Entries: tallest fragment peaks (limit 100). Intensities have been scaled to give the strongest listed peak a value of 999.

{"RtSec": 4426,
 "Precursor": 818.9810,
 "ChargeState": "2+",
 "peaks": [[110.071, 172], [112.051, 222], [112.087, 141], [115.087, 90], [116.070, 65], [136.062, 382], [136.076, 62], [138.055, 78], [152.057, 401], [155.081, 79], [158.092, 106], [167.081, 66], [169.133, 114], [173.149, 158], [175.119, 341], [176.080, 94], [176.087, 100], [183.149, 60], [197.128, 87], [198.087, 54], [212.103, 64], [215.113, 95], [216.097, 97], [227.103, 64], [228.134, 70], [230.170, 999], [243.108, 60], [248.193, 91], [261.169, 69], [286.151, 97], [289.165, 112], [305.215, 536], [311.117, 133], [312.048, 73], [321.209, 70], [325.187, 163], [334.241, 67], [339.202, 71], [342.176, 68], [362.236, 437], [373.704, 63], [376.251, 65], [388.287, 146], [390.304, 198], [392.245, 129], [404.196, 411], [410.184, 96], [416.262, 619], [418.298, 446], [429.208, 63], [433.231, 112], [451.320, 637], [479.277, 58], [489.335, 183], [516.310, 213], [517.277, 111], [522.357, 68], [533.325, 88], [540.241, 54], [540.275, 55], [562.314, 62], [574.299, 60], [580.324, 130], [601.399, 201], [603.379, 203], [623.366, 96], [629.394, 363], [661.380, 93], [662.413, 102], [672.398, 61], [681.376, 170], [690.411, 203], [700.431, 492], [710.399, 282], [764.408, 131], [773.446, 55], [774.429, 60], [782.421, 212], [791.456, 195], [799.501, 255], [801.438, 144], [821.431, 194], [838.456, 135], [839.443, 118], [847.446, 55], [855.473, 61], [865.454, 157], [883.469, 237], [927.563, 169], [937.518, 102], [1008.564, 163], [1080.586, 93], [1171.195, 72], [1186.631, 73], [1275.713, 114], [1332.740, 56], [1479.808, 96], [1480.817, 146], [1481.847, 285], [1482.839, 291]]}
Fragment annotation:
- cleaved tag, 305.215
- a1, 334.241
- int PGLA, 339.202
- b1, 362.236
- y1, 451.320
- b3, 516.310
- a4, 601.399
- y3, 623.366
- b4, 629.394
- b5, 700.431
- y4, 710.399
- b6, 799.501
- y5-NH3, 821.431
- y5, 838.456
- b7, 927.563
- y6, 937.518
- y7, 1008.564
- b10, 1186.631
- y10, 1275.713
Peptide candidates: {"[TMTpro]-GPGLAVQSGDK[TMTpro]": "99%"}
Theoretical neutral mass: 1635.9441 Da | Bond coverage: 8 of 10 | Protein match: RNA-binding protein 14 (RBM14, Q96PK6) | Position in protein: 154-164 | Taxon: Homo sapiens | Precursor neutral mass: 1635.947 Da | Order not fixed by the main ion series: P2-G3, G9-D10

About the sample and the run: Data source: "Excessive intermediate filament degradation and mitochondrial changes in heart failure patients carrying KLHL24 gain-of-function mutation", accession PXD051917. The sample originates from Homo sapiens. Protease for the digest: trypsin. How were the spectra acquired? On Orbitrap Exploris 480, using HCD.